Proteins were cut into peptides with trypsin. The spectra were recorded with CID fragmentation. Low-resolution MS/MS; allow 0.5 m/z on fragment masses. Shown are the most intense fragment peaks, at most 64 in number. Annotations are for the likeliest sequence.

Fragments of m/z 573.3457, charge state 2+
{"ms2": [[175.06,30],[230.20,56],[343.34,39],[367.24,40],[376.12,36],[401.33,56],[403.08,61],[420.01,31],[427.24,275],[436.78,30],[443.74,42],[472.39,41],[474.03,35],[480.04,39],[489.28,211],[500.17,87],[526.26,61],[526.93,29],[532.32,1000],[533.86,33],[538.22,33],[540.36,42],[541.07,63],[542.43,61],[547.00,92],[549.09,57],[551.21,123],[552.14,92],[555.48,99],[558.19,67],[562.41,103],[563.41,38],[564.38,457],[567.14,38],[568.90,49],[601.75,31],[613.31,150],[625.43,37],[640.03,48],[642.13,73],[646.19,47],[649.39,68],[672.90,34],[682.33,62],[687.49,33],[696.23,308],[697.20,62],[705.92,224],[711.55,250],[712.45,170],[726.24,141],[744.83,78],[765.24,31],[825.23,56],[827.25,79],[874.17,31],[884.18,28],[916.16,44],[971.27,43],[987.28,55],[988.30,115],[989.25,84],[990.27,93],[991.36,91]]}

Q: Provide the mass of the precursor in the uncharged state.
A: Neutral mass = 2 × (m/z − 1.00728) = 1144.677 Da.

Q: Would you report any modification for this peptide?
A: Yes. To report: a TMT 6/10/11-plex tag on the N-terminus.

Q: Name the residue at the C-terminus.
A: It is arginine (R).

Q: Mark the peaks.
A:
* 564.38 = parent-H2O 2+
* 613.31 = b4
* 726.24 = b5
* 500.17 = b3
* 827.25 = b6
* 403.08 = y4-NH3
* 646.19 = y6
* 420.01 = y4
* 175.06 = y1

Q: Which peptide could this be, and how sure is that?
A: (+229.16)-GNVLLTGSR
Confidence: 99%